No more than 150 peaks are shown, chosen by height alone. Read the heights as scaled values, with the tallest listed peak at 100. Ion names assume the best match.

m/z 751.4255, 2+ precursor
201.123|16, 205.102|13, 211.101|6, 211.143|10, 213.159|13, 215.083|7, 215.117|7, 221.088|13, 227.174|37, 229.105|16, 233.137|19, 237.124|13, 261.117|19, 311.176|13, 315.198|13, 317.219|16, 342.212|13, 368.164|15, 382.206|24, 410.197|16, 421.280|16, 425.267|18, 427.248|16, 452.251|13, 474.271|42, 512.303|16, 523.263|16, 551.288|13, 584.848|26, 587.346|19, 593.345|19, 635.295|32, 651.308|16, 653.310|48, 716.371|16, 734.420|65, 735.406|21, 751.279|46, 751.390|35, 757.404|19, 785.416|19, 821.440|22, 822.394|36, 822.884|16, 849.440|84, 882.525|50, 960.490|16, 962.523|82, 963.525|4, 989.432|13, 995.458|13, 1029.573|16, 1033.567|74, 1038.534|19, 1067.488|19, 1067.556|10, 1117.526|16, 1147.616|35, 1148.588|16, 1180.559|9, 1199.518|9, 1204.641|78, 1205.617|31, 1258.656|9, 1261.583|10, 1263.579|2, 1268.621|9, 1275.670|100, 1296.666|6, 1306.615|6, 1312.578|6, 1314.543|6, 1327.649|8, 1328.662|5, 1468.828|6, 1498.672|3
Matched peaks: 474.271 (y4), 587.346 (y5 +L), 734.420 (y6 +F), 849.440 (y7 +D), 962.523 (y8 +L), 1033.567 (y9 +A), 1147.616 (y10 +N), 1204.641 (y11 +G), 1275.670 (y12 +A), 227.174 (b2 +LL), 1258.656 (y12-NH3), 452.251 (b5-NH3), 963.525 (y8 13C)
ID: LLAGNALDFLGIER, high
Chemical formula: C68H112N18O20
Calculated mass: 1500.8300 Da
Precursor mass error: +4.3 ppm
Backbone bonds with an ion: 9 of 13
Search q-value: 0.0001
Source protein: 2-amino-3-carboxymuconate-6-semialdehyde decarboxylase (ACMSD, A0A8C7RC82)
Residues: 330-343

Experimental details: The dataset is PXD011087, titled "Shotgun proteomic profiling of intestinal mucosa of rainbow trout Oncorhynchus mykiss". Biological source: Oncorhynchus mykiss. Rainbow trout were bath-exposed to Yersinia ruckeri biotype 1 (CSF007-82) or biotype 2 (A7959-11), or mock-exposed to sterile broth, and the posterior intestinal mucosa was sampled to profile proteome changes. Pools of three fish form three biological replicates per group; these runs are the information-dependent acquisition runs at 3 days post exposure. Experimental condition: material: posterior intestinal mucosa; treatment: mock exposure (sterile tryptic soya broth); time: 3 days post exposure; extract: FASP tryptic digest. The proteins were cleaved with trypsin. These spectra were measured on TripleTOF 5600.